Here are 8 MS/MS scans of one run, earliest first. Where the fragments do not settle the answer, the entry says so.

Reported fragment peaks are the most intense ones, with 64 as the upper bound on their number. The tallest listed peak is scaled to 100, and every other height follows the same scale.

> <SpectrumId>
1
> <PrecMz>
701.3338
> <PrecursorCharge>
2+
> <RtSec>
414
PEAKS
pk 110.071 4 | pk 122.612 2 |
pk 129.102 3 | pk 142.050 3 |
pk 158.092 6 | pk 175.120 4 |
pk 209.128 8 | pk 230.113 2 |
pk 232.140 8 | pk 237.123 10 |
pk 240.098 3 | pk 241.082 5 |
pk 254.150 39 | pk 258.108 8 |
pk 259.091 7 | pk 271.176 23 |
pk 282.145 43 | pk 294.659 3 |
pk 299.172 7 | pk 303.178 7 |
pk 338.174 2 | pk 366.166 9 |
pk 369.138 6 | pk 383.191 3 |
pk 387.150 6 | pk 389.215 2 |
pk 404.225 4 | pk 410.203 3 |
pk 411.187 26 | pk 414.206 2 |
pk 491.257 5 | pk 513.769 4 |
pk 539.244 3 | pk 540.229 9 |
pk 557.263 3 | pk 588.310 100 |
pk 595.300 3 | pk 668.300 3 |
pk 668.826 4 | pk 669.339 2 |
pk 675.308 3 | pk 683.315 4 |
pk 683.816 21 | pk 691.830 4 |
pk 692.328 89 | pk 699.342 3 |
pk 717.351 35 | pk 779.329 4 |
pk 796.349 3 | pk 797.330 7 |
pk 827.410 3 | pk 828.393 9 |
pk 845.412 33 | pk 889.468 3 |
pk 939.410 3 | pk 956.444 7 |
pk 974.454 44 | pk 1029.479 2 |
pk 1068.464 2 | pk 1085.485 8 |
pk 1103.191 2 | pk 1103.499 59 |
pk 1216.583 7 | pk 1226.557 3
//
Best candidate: [+57.0215]-QLEEQEPSTAGR
Reliability: doubtful, 30%
Peak assignments: a1 at 158.092 | y1 at 175.120 | int TAG at 230.113 | y2 at 232.140 | int EQ-H2O at 240.098 | int EE-H2O at 241.082 | int EQ at 258.108 | int EE at 259.091 | a2 at 271.176 | b2-NH3 at 282.145 | y6^2 at 294.659 | b2 at 299.172 | y3 at 303.178 | int EEQ-H2O at 369.138 | int EEQ at 387.150 | y4 at 404.225 | b3-H2O at 410.203 | b3-NH3 at 411.187 | y8-H2O^2 at 414.206 | y5 at 491.257 | b4-H2O at 539.244 | b4-NH3 at 540.229 | y6 at 588.310 | p-H2O^2 at 692.328 | y7-H2O at 699.342 | y7 at 717.351 | b6-H2O at 796.349 | b6-NH3 at 797.330 | y8 at 845.412 | y9-H2O at 956.444 | y9 at 974.454 | y10-H2O at 1085.485 | y10 at 1103.499 | y11 at 1216.583

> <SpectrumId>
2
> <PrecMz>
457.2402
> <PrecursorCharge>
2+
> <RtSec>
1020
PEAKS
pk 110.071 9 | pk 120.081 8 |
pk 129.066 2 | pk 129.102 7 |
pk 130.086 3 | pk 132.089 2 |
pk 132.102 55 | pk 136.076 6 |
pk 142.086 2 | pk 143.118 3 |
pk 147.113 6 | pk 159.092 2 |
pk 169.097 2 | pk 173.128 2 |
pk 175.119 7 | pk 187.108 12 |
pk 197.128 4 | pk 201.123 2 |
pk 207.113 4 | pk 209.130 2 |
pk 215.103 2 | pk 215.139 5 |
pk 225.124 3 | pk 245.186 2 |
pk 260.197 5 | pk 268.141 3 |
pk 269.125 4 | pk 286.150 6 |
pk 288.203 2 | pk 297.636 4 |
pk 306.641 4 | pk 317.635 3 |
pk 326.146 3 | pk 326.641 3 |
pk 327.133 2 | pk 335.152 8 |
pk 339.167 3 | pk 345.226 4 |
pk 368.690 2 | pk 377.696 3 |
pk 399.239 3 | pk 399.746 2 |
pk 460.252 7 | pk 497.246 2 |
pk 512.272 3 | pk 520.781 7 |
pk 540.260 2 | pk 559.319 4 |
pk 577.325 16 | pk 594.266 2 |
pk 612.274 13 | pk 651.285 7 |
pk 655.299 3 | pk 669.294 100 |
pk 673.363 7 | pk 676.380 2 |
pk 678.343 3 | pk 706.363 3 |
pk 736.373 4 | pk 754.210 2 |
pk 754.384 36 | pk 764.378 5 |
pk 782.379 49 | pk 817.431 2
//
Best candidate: ERPNDGIL
Reliability: confident, 98%
Monoisotopic mass: 912.4665 Da
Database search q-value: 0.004
Peak assignments: y1 at 132.102 | y2 at 245.186 | b2-H2O at 268.141 | b2-NH3 at 269.125 | b2 at 286.150 | b5-H2O^2 at 297.636 | b5^2 at 306.641 | b6-H2O^2 at 326.146 | b6-NH3^2 at 326.641 | b6^2 at 335.152 | b4 at 497.246 | b5-H2O at 594.266 | b5 at 612.274 | b6-H2O at 651.285 | b6 at 669.294 | a7 at 754.384 | b7 at 782.379

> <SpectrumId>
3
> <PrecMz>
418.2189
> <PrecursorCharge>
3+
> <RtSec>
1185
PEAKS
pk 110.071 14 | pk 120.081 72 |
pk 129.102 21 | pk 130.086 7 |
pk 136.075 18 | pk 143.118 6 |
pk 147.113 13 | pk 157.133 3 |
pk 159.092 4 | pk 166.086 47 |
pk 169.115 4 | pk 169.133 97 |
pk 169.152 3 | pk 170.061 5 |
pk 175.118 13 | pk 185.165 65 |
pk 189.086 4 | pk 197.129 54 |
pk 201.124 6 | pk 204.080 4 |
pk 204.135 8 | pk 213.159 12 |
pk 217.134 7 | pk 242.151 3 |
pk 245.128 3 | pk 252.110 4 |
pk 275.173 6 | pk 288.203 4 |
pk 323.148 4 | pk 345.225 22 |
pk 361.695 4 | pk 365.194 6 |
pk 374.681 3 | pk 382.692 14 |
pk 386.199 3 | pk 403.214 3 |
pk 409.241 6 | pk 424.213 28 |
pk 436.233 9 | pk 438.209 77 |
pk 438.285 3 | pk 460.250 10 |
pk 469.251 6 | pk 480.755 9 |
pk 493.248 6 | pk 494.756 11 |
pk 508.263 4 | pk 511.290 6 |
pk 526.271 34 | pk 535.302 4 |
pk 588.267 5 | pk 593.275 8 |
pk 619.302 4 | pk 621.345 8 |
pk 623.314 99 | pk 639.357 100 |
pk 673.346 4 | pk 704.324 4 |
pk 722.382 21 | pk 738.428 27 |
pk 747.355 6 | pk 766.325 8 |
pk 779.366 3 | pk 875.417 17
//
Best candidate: STVHGHAGQLVF
Reliability: confident, 98%
Monoisotopic mass: 1251.6360 Da
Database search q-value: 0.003
Peak assignments: immonium H at 110.071 | immonium F at 120.081 | y1 at 166.086 | b2 at 189.086 | int GHAG at 323.148 | b9^2 at 438.209 | b10^2 at 494.756 | b6 at 619.302 | b8 at 747.355 | b9 at 875.417

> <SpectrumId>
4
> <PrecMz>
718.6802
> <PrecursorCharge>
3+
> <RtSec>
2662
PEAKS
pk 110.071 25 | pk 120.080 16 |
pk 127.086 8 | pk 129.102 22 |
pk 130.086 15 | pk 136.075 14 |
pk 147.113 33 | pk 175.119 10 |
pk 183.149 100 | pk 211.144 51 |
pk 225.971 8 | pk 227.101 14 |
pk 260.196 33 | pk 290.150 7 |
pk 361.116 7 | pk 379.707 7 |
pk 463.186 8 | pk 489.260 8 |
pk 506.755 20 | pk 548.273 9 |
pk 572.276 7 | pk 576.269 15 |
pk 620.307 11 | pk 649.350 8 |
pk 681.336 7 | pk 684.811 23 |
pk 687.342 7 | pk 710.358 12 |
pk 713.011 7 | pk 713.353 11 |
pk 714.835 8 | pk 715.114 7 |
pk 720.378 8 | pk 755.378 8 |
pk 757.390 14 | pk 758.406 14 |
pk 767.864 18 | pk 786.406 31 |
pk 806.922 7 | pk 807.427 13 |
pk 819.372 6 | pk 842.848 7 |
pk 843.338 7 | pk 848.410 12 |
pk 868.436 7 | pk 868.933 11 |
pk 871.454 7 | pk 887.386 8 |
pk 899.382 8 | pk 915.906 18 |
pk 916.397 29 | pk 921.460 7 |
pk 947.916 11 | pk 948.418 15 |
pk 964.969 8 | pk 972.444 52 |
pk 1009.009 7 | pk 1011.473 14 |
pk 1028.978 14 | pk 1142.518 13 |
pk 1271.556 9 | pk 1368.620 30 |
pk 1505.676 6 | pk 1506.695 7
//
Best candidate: PIIGHMHPEMYEVMNDIK
Reliability: confident, 99%
Monoisotopic mass: 2153.0108 Da
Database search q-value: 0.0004
Peak assignments: immonium H at 110.071 | y1-H2O at 129.102 | y1-NH3 at 130.086 | immonium Y at 136.075 | y1 at 147.113 | a2 at 183.149 | b2 at 211.144 | int PE at 227.101 | y2 at 260.196 | int MND at 361.116 | int GHMH at 463.186 | y4 at 489.260 | b9^2 at 506.755 | b10^2 at 572.276 | y5 at 620.307 | b6 at 649.350 | y11^2 at 684.811 | p-NH3^3 at 713.011 | b13^2 at 767.864 | b7 at 786.406 | y7 at 848.410 | y14^2 at 887.386 | y15^2 at 915.906 | b16^2 at 947.916 | b16^2 13C at 948.418 | y16^2 at 972.444 | y8 at 1011.473 | y17^2 at 1028.978 | y9 at 1142.518 | y10 at 1271.556 | y11 at 1368.620 | y12 at 1505.676

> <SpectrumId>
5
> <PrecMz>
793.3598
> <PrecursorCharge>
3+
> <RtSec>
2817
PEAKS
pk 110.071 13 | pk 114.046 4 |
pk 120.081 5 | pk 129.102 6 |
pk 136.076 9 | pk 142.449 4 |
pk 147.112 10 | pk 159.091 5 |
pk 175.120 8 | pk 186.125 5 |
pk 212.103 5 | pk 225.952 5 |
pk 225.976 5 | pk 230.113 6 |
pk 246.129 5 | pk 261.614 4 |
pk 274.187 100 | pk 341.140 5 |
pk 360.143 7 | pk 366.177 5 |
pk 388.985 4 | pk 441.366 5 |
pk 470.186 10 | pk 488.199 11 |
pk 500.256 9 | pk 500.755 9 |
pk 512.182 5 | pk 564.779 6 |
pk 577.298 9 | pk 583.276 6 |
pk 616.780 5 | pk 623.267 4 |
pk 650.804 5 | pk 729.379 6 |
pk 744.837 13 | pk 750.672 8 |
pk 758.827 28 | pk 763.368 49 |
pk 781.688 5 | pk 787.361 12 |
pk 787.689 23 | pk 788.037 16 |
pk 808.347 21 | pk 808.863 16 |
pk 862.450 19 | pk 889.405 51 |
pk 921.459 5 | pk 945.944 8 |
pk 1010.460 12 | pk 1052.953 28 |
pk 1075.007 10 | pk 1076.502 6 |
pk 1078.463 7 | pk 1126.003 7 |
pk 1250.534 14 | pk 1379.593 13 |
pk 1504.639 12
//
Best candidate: GATEEIPC[+57.0215]VVGDEHVWTSDVR plus a sodium ion in place of a proton (+21.982 Da), site not determined
Reliability: fairly confident, 90%
Peak assignments: immonium H at 110.071 | immonium W at 159.091 | y1 at 175.120 | b3-H2O at 212.103 | b3 at 230.113 | y2 at 274.187 | b4-H2O at 341.140 | int TEE at 360.143 | int EHV at 366.177 | b5-H2O at 470.186 | b5 at 488.199 | y8^2 at 500.256 | y8^2 13C at 500.755 | y9^2 at 564.779 | y5 at 577.298 | b6-H2O at 583.276 | b14^2 at 758.827 | y6 at 763.368 | p-H2O^3 at 787.361 | p-NH3^3 at 787.689 | b15^2 at 808.347 | y7 at 862.450 | y15^2 at 889.405 | y16^2 at 945.944 | y17^2 at 1010.460 | b19^2 at 1052.953 | b12 at 1250.534 | b13 at 1379.593

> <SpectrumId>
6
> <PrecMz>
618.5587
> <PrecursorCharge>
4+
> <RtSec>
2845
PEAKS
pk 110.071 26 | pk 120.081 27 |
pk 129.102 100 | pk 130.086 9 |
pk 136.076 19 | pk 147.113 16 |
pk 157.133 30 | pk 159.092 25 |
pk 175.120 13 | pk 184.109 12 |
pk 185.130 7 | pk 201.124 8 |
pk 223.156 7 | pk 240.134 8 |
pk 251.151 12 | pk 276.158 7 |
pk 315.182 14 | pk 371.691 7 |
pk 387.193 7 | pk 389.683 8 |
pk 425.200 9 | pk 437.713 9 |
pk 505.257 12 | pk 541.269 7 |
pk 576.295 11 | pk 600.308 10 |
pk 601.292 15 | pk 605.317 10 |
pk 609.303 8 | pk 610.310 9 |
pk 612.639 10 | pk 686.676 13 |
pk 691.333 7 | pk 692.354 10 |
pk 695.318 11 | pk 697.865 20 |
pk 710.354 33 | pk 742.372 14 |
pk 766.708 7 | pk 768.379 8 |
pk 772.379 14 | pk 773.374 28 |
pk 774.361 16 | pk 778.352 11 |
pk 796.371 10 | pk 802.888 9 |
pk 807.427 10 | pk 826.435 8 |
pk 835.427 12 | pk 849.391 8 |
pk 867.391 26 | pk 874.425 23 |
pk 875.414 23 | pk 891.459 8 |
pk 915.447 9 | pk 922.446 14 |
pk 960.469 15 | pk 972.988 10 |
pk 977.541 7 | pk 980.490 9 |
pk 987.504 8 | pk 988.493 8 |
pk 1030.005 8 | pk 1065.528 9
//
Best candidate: [+57.0215]-VWANYEEKPVEEVVHLSEEK
Reliability: leaning, 80%
Peak assignments: immonium H at 110.071 | a1 at 129.102 | y1-NH3 at 130.086 | immonium Y at 136.076 | y1 at 147.113 | immonium W at 159.092 | y2 at 276.158 | a2 at 315.182 | y6^2 at 371.691 | y3-H2O at 387.193 | y5 at 605.317 | y17^3 at 686.676 | y12^2 at 697.865 | y18^3 at 710.354 | y6 at 742.372 | y19^3 at 772.379 | y14^2 at 826.435

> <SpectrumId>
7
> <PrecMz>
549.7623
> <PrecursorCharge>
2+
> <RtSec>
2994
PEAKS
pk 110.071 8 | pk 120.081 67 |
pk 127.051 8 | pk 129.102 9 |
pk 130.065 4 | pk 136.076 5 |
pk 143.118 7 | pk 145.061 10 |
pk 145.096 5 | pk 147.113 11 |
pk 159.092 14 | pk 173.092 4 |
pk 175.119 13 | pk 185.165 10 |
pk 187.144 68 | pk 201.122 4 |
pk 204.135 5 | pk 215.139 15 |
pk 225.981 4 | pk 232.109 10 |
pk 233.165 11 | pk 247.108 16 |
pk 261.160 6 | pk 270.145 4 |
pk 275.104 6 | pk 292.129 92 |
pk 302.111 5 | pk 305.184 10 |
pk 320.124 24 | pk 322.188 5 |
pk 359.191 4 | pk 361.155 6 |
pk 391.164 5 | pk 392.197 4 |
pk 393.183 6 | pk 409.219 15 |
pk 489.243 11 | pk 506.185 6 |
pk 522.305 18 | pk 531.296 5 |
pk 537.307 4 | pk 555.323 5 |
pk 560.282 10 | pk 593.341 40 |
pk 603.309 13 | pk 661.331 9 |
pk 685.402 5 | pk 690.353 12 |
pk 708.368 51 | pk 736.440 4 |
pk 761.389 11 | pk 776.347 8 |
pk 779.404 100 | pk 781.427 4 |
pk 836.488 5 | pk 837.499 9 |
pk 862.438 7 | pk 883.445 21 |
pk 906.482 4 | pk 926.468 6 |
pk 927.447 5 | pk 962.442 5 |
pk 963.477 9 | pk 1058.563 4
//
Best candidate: [+57.0215]-DFADAISFR
Reliability: leaning, 75%
Alternatives: D[+57.0215]FADAISFR [doubtful, 15%]
Peak assignments for the leading candidate: immonium F at 120.081 | a1 at 145.061 | y1 at 175.119 | int IS at 201.122 | a2 at 292.129 | b2-H2O at 302.111 | b2 at 320.124 | y2 at 322.188 | b3 at 391.164 | y3-NH3 at 392.197 | y3 at 409.219 | b4 at 506.185 | y4 at 522.305 | y5 at 593.341 | y6-H2O at 690.353 | y6 at 708.368 | y7-H2O at 761.389 | y7 at 779.404 | y8 at 926.468

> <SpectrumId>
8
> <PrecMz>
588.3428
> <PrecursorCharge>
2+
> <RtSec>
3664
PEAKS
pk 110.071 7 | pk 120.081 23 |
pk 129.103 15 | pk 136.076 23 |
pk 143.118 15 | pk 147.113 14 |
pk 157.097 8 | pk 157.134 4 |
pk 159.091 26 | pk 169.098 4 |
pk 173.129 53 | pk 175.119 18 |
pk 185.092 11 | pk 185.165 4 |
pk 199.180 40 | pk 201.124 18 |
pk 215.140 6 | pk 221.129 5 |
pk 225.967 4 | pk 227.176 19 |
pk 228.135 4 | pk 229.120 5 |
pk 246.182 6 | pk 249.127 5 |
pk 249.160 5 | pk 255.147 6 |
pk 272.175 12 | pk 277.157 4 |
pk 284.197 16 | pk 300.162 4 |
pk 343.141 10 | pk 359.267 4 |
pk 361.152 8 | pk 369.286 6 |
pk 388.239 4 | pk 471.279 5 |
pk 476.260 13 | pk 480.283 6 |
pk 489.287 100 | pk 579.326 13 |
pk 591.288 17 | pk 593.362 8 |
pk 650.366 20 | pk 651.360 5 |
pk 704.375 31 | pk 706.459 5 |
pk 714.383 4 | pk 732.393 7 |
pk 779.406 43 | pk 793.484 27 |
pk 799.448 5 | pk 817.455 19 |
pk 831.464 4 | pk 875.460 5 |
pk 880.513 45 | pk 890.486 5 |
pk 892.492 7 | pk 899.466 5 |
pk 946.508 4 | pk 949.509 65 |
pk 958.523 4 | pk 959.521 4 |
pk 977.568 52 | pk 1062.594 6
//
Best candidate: LLGIEAGFLSR
Reliability: confident, 99%
Monoisotopic mass: 1174.6710 Da
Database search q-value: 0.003
Peak assignments: immonium F at 120.081 | y1 at 175.119 | a2 at 199.180 | b2 at 227.176 | b3 at 284.197 | y5 at 579.326 | y6 at 650.366 | y7 at 779.406 | y8-NH3 at 875.460 | y8 at 892.492 | y9 at 949.509 | y10 at 1062.594

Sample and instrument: Material from Scophthalmus maximus was analysed. Sample conditions: material: liver lipid droplets; time: 48 hours post-injection; treatment: PBS injection (control). Peptides were generated by digestion with trypsin. How were the spectra acquired? On Q Exactive HF, using HCD.